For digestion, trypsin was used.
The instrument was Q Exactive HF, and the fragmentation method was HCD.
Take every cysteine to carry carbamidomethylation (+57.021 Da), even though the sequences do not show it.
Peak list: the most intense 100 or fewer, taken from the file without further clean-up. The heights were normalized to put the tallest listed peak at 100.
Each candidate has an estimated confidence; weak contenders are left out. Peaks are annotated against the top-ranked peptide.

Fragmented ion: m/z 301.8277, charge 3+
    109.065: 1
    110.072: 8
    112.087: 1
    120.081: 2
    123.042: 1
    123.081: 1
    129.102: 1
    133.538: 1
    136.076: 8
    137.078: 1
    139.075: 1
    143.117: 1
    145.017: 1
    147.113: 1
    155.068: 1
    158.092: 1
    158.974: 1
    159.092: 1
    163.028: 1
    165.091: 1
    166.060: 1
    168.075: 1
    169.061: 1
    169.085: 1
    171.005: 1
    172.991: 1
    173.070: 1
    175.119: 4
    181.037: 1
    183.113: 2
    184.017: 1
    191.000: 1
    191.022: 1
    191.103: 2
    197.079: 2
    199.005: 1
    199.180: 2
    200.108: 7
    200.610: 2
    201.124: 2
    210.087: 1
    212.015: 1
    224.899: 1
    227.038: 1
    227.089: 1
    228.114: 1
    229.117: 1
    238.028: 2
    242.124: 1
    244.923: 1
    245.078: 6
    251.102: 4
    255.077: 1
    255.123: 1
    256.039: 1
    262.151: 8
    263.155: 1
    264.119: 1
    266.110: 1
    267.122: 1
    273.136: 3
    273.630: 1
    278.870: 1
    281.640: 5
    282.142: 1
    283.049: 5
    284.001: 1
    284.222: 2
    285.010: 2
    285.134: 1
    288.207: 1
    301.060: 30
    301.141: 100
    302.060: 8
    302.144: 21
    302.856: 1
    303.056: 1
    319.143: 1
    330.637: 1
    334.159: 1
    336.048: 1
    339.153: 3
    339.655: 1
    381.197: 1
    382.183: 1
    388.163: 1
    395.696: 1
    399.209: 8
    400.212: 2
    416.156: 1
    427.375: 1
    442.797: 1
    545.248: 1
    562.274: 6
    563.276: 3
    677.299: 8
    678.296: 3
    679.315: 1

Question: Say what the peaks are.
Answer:
m/z 175.119: y1 +R
m/z 262.151: y2 +S
m/z 399.209: y3 +H
m/z 200.108: y3 2+
m/z 562.274: y4 +Y
m/z 281.640: y4 2+
m/z 677.299: y5 +D
m/z 339.153: y5 2+
m/z 395.696: y6 2+ +L
m/z 158.092: y1-NH3
m/z 381.197: y3-H2O
m/z 382.183: y3-NH3
m/z 191.103: y3-H2O 2+
m/z 545.248: y4-NH3
m/z 330.637: y5-NH3 2+
m/z 199.180: a2
m/z 201.124: internal-LD-CO
m/z 229.117: internal-LD
m/z 388.163: internal-YHS
m/z 416.156: internal-DYH
m/z 110.072: Imm-H
m/z 112.087: Imm-R-NH3
m/z 136.076: Imm-Y
m/z 137.078: Imm-Y M+1
m/z 200.610: y3 2+ M+1
m/z 263.155: y2 M+1
m/z 282.142: y4 2+ M+1
m/z 339.655: y5 2+ M+1
m/z 400.212: y3 M+1
m/z 563.276: y4 M+1

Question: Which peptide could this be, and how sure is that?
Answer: {"LLDYHSR": "confident"}

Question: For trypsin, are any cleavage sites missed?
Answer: There are none.